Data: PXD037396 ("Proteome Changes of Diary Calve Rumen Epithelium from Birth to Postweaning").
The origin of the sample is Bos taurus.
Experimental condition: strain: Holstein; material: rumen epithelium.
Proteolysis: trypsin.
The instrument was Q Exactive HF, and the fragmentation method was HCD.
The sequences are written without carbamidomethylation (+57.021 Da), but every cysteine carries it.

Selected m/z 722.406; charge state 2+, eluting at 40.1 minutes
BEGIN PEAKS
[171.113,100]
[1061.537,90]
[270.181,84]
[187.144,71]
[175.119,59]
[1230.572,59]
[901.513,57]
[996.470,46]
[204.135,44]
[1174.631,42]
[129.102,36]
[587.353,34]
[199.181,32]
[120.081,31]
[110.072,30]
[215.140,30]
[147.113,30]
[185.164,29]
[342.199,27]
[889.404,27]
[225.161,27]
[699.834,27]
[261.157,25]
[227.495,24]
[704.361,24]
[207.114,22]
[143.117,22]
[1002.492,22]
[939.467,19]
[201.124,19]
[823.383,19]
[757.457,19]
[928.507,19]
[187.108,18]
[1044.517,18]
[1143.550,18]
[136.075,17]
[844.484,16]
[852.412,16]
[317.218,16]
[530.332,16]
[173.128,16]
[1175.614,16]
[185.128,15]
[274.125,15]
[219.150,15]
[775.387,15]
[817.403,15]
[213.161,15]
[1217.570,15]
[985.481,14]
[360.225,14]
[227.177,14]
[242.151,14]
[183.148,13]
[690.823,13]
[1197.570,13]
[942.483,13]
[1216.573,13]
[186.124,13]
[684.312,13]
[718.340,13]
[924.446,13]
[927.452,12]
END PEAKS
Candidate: VAVICGSGLGGLVNK (99%)
PTMs: only the fixed ones
Chemical formula: C62H110N18O19S
Monoisotopic mass: 1442.7915 Da
Explained intensity: 35%
Backbone bonds with an ion: 11 of 14
Residues the ladder does not order: V1-A2, G8-L9, G11-L12
Fragment assignments: b2 = 171.113, y11 = 1061.537, b3 = 270.181, y10 = 901.513, y12 = 1174.631, y1-18 = 129.102, y6 = 587.353, y1 = 147.113, y2 = 261.157, a2 = 143.117, y8 = 757.457, y11-17 = 1044.517, y9 = 844.484, y5 = 530.332, y3 = 360.225